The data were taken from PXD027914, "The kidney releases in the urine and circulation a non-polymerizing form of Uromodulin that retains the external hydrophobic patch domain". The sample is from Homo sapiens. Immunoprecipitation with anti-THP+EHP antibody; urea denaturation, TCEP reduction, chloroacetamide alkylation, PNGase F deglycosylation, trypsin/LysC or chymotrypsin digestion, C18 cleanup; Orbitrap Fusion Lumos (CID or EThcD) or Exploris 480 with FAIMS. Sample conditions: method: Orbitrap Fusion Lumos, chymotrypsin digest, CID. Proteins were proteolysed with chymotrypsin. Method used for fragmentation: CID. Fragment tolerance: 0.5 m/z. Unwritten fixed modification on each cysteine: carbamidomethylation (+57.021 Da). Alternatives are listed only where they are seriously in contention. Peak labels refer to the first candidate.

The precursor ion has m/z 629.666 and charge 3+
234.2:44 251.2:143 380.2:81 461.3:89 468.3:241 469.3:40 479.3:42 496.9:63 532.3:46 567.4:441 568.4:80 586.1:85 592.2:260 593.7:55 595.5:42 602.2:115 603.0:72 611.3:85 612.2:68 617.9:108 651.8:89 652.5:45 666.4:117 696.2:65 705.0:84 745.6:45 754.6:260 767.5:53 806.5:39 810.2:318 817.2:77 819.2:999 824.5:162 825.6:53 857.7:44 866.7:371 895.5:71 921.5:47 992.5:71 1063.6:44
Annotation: 251.2 -> b2 | 380.2 -> b3 | 461.3 -> b4-H2O or b8^2 | 468.3 -> y4 | 469.3 -> y4 iso1 | 479.3 -> b4 | 496.9 -> b9^2 | 532.3 -> b10^2 | 567.4 -> y5 | 568.4 -> y5 iso1 | 592.2 -> y17^3 | 602.2 -> b12-H2O^2 | 611.3 -> b12^2 | 651.8 -> b13-H2O^2 | 666.4 -> y6 | 705.0 -> y14^2 | 745.6 -> y15-H2O^2 | 754.6 -> y15^2 | 767.5 -> y7 | 806.5 -> y8-H2O | 810.2 -> y16-H2O^2 | 817.2 -> b16^2 | 819.2 -> y16^2 | 824.5 -> y8 | 825.6 -> y8 iso1 | 866.7 -> b17^2 | 895.5 -> y9 | 921.5 -> b8 | 992.5 -> b9 | 1063.6 -> b10
Proposed peptide: IHEVQENAAAGTVVGRVH (confidence 0.99)
Modified residues: none; Matched intensity: 88%; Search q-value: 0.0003; Neutral mass: 1885.976 Da